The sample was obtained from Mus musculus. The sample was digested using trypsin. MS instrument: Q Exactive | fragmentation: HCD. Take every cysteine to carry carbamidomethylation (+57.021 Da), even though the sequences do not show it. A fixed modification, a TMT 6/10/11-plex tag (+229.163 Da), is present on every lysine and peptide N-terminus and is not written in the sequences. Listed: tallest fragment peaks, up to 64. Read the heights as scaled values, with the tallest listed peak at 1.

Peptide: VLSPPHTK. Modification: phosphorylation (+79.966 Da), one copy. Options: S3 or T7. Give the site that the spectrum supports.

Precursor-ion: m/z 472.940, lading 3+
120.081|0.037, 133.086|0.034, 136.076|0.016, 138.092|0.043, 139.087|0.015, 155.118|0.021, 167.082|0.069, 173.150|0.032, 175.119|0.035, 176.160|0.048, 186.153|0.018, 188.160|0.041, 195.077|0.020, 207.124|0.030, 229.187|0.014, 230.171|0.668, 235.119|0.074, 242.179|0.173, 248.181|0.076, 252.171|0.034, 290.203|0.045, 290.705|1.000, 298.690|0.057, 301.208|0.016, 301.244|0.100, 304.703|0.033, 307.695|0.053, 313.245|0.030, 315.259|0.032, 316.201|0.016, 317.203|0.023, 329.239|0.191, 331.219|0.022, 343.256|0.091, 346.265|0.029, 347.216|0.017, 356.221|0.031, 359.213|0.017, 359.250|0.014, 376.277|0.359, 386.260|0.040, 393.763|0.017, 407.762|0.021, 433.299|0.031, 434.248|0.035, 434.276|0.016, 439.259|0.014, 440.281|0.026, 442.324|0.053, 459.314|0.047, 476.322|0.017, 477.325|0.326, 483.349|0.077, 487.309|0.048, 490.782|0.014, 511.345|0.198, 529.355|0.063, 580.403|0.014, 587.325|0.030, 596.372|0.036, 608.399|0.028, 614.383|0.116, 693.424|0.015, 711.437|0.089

Placement on S3 fits y(2) at 477.325, y(3) at 614.383 and y(4) at 711.437; placement on T7 does not. The residue carrying it is S3: VLS(+79.97)PPHTK.

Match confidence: 0.99
Peaks accounted for:
230.171,whole tag
376.277,y(1)
477.325,y(2)
511.345,b(3)-H3PO4
329.239,b(1)
614.383,y(3)
301.244,a(1)
711.437,y(4)
298.690,y(3)-H2O 2+
307.695,y(3) 2+
442.324,b(2)
459.314,y(2)-H2O
596.372,y(3)-H2O
356.221,y(4) 2+
608.399,b(4)-H3PO4
440.281,precursor-H3PO4 3+
347.216,y(4)-H2O 2+
693.424,y(4)-H2O
359.250,y(1)-NH3
439.259,y(6)-H3PO4 2+